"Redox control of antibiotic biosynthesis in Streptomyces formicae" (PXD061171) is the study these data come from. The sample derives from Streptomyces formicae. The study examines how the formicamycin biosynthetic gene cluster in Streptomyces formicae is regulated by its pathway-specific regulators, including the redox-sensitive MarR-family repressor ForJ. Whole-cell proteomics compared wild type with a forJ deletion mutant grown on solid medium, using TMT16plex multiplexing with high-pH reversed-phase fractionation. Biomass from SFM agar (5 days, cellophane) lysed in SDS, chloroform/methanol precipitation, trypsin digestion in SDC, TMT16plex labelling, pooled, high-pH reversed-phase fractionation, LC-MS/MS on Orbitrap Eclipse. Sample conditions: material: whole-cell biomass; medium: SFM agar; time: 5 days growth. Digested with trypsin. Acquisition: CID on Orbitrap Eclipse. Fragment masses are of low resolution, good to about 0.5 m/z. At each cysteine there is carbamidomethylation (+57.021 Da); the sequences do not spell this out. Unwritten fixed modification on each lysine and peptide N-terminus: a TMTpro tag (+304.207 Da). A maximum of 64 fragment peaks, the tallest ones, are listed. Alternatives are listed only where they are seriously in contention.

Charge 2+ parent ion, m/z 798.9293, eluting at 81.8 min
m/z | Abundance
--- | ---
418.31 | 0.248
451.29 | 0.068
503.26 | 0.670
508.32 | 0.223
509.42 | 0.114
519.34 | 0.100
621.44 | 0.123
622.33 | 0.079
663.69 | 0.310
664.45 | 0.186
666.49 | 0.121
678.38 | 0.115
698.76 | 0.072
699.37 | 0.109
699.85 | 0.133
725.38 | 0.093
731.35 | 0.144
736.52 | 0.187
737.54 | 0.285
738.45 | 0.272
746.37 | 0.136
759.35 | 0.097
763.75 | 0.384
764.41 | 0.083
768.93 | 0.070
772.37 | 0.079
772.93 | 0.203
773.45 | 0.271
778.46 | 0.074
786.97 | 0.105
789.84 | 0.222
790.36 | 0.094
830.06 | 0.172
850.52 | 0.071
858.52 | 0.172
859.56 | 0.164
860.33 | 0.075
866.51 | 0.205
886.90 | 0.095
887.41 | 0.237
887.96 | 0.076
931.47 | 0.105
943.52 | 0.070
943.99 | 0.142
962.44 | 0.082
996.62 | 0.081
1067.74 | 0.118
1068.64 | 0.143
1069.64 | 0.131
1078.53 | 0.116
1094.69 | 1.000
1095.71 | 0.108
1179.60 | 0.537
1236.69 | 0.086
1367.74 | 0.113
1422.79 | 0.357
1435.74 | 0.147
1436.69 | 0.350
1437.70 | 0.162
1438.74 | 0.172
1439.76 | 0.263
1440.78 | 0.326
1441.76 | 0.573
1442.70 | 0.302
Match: LTFAELDAAADR (confident)
Formula: C64[13C]7H114N16[15N]2O23 | Precursor error: -2.5 ppm | Backbone bonds with an ion: 8 of 11 | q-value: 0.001 | From protein: Siderophore biosynthesis non-ribosomal peptide synthetase modules (KY5_3423, A0A291Q9R1) | Peptide ends: one end was not made by the enzyme | Residues the ladder does not order: L6-D7, A10-D11
What each peak is:
m/z 503.26: y(5)
m/z 731.35: y(7)
m/z 931.47: y(9)
m/z 1078.53: y(10)
m/z 1179.60: y(11)
m/z 418.31: b(1)
m/z 519.34: b(2)
m/z 666.49: b(3)
m/z 737.54: b(4)
m/z 866.51: b(5)
m/z 1094.69: b(7)
m/z 1236.69: b(9)
m/z 1422.79: b(11)
m/z 789.84: precursor-H2O 2+
m/z 1095.71: b(7) iso1